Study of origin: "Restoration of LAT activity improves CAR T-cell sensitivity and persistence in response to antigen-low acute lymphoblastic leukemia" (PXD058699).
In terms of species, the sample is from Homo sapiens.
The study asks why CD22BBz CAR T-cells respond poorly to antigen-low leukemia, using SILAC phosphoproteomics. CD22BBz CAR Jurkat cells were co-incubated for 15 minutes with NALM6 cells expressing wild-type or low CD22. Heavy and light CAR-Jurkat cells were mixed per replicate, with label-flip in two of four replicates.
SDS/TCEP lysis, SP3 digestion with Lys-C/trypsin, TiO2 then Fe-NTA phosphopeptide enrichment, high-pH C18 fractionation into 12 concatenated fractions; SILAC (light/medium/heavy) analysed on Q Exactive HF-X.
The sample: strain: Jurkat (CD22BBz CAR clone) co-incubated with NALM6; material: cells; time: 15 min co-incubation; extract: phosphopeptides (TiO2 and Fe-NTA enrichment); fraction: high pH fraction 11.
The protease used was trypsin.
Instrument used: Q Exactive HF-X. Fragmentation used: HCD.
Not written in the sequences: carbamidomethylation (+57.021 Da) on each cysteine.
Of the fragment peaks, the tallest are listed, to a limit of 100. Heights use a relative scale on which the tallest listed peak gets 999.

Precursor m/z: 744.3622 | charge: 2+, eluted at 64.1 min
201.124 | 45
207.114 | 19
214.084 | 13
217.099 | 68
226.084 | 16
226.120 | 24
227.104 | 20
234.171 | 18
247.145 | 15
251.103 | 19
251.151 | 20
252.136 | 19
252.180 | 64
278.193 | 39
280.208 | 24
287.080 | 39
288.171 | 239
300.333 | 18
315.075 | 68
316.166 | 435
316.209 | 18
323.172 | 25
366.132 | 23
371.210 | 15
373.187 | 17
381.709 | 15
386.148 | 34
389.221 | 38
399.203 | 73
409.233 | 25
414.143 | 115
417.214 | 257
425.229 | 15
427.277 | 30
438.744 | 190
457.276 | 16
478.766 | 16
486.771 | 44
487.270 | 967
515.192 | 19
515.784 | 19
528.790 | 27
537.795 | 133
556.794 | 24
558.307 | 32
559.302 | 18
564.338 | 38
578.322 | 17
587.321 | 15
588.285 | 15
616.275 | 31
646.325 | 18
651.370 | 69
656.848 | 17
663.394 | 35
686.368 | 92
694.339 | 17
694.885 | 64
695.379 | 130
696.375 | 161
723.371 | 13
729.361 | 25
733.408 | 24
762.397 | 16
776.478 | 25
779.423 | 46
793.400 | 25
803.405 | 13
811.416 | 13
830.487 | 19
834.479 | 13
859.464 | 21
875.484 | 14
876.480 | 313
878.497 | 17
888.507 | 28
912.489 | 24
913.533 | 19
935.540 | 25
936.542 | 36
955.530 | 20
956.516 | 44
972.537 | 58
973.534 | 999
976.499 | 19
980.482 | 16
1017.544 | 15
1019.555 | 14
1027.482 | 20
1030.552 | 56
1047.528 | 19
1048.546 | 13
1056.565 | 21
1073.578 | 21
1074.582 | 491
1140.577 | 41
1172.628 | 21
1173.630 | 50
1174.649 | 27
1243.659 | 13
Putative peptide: S(+79.97)FVTPPQSHFVR(+6.02), very high
Elemental formula: C59[13C]6H97N18O20P; Theoretical neutral mass: 1486.7065 Da; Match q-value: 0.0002; Neutral mass: 1486.710 Da; Residues the ladder does not order: S1-F2, V11-R12
Fragment annotation:
201.12,internal VT
217.10,b2-H3PO4
226.12,internal PQ
247.15,internal FV
280.21,y2
287.08,a2
315.08,b2
316.17,b3-H3PO4
323.17,internal PPQ
386.15,a3
414.14,b3
417.21,b4-H3PO4
427.28,y3
438.74,y7^2+
487.27,y8^2+
515.19,b4
528.79,y9-H2O^2+
537.80,y9^2+
564.34,y4
578.32,y10-H2O^2+
651.37,y5
695.38,p-H3PO4^2+
762.40,y6-NH3
779.42,y6
876.48,y7
955.53,y8-H2O
973.53,y8
1056.57,y9-H2O
1074.58,y9